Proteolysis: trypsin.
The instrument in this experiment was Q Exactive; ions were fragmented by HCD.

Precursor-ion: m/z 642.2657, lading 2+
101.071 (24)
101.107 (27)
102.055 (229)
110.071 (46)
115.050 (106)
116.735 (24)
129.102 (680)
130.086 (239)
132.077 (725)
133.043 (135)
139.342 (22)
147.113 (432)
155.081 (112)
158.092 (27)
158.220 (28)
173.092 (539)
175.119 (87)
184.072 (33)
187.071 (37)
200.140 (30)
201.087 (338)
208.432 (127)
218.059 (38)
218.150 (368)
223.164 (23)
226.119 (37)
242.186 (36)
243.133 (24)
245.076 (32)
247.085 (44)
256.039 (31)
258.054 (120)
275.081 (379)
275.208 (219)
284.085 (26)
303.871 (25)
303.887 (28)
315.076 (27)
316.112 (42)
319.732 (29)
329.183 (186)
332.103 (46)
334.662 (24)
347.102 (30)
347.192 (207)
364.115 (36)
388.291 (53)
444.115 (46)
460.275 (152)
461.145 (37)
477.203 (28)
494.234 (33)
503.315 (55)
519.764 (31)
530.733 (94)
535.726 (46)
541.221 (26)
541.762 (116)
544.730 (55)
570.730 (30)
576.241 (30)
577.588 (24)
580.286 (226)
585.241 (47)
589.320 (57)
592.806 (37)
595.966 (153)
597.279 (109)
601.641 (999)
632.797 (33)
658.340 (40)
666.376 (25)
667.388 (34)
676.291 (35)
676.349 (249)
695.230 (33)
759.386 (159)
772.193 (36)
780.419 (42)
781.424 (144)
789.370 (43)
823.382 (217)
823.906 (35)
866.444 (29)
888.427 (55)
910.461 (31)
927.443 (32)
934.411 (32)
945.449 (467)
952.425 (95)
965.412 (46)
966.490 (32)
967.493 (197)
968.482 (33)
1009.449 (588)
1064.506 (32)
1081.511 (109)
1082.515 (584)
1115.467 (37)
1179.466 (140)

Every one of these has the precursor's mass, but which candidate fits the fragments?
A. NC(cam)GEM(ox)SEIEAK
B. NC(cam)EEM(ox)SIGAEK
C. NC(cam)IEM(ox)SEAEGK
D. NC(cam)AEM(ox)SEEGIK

Answer: A

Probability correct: 0.99
What each peak is:
* 101.107 = immonium K
* 102.055 = immonium E
* 129.102 = y(1)-H2O
* 130.086 = y(1)-NH3
* 133.043 = immonium C(cam)
* 147.113 = y(1)
* 200.140 = y(2)-H2O
* 218.150 = y(2)
* 247.085 = a(2)
* 258.054 = b(2)-NH3
* 275.081 = b(2)
* 315.076 = b(3)-NH3
* 329.183 = y(3)-H2O
* 332.103 = b(3)
* 347.102 = C(cam)GE internal
* 347.192 = y(3)
* 364.115 = EM(ox)S internal
* 444.115 = b(4)-NH3
* 460.275 = y(4)
* 461.145 = b(4)
* 477.203 = M(ox)SEI internal
* 576.241 = y(10)-H2O++
* 585.241 = y(10)++
* 589.320 = y(5)
* 658.340 = y(6)-H2O
* 676.349 = y(6)
* 759.386 = y(7)-CH4SO
* 823.382 = y(7)
* 888.427 = y(8)-CH4SO
* 934.411 = y(8)-H2O
* 945.449 = y(9)-CH4SO
* 952.425 = y(8)
* 1009.449 = y(9)
Further peaks fit a co-eluting peptide: AEDGENYDIKK [z=2] - b(2) 201.087, y(2) 275.208, b(3) 316.112, y(3) 388.291, y(4) 503.315, y(5) 666.376, y(6) 780.419, y(8) 966.490, y(9) 1081.511